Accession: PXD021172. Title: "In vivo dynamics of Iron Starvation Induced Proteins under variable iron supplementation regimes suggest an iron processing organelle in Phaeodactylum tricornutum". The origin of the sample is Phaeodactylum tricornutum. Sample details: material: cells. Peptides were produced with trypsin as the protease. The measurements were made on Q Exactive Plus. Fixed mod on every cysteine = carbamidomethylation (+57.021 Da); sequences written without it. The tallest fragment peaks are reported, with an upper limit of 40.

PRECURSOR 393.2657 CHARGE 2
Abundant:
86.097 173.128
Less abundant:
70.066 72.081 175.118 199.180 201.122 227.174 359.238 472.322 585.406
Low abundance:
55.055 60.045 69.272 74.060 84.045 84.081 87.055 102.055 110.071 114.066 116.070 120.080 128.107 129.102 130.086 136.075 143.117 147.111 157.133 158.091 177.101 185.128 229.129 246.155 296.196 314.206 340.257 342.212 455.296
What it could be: {"SILLALR": "75%", "SIILAIR": "15%"}
I/L variants: identical fragment masses.
Fragment ions under the best match: 173.128 -> a2, 86.097 -> immonium L/I, 585.406 -> y5, 201.122 -> b2, 472.322 -> y4, 175.118 -> y1, 359.238 -> y3, 199.180 -> IL-CO internal, 227.174 -> IL internal, 158.091 -> y1-NH3, 314.206 -> b3, 342.212 -> y3-NH3, 60.045 -> a1, 185.128 -> LA internal, 340.257 -> ILL internal, 296.196 -> b3-H2O, 455.296 -> y4-NH3, 157.133 -> LA-CO internal